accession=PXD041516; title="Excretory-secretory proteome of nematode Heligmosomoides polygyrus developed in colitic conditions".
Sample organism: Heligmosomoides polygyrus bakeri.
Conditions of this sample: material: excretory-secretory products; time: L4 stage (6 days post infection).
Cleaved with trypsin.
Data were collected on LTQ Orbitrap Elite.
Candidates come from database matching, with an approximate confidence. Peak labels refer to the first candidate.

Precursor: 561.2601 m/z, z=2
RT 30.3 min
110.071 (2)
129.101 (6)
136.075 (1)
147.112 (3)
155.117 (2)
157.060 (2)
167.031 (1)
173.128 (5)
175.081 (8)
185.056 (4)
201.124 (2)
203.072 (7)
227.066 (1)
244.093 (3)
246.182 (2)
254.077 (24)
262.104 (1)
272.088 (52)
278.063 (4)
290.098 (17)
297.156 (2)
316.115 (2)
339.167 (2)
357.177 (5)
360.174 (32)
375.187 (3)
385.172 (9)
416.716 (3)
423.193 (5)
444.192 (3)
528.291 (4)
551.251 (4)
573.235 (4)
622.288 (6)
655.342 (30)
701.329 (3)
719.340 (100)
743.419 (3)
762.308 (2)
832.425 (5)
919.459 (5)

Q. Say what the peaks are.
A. 147.112 y1+, 173.128 internal SL-CO, 185.056 b2-H2O+, 201.124 internal SL, 262.104 a3+, 272.088 b3-H2O+, 290.098 b3+, 297.156 internal PAQ, 360.174 y6++, 385.172 b4-H2O+, 416.716 y7++, 423.193 y3+, 444.192 internal PAQM[+15.9949], 551.251 y4+, 573.235 internal PAQM[+15.9949]E, 622.288 y5+, 655.342 y6-CH4SO+, 701.329 y6-H2O+, 719.340 y6+, 832.425 y7+, 919.459 y8+

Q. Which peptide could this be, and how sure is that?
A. DSSLPAQM[+15.9949]EK, very strong, 99%

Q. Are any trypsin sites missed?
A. Missed cleavages: none.

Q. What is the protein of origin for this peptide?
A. Death-associated protein 1 (HPBE_LOCUS5713, A0A183FGD8), residues 54 to 63 (shared; other genes: 1).

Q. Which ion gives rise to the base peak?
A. Peak m/z 719.340 -> y6+: the last 6 residues (PAQMEK), charge 1+.

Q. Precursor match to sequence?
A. The expected m/z is 561.2608, making the error -1.2 ppm.